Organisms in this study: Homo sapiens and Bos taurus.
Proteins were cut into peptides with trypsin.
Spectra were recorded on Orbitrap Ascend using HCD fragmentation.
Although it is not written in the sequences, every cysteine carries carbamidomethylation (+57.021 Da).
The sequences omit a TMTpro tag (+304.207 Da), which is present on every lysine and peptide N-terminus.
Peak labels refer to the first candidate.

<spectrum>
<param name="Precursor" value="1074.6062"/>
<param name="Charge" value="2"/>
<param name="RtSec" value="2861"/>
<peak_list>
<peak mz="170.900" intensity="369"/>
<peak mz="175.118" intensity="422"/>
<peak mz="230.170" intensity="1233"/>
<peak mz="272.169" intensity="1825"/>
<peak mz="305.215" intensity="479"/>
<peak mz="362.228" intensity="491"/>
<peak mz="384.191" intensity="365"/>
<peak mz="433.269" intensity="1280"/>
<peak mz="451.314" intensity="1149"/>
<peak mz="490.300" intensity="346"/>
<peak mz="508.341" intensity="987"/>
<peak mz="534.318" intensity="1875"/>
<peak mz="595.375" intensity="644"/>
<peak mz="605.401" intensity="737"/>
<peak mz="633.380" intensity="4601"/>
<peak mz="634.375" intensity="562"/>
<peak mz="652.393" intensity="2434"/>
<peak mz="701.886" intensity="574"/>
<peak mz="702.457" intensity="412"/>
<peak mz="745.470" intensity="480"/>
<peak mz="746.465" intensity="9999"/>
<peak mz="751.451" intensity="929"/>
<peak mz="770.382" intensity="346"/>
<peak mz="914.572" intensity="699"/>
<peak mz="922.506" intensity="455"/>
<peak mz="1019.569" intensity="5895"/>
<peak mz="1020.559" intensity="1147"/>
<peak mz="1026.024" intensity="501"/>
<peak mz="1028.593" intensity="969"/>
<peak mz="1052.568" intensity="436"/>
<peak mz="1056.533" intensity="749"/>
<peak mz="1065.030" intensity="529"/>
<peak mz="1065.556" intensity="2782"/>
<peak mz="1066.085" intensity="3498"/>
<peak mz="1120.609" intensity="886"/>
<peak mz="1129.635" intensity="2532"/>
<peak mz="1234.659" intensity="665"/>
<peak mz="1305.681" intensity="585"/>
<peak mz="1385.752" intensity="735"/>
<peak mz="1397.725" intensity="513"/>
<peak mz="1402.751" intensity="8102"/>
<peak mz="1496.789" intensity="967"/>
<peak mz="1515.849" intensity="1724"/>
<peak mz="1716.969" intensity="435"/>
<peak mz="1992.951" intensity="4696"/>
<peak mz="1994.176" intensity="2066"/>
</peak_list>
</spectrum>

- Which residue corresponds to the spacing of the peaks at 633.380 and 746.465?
  The separation is 113.085, consistent with leucine or isoleucine (L/I) at residue mass 113.084.

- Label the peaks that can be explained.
  b1 362.228, b2 433.269, y1 451.314, y2 508.341, b3 534.318, y3 595.375, b4 633.380, y4-H2O 634.375, y4 652.393, y12²⁺ 701.886, b5 746.465, y5 751.451, b7 914.572, y7 922.506, y8 1019.569, b8 1028.593, prec-NH3²⁺ 1066.085, y9 1120.609, b9 1129.635, y10 1234.659, y11 1305.681, y12-NH3 1385.752, y12 1402.751, y13 1515.849

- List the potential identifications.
  1. GATVLPANTPGNVGSGK | 99%

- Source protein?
  Oxysterol-binding protein 1 (OSBP, P22059, Homo sapiens), residues 324 to 340.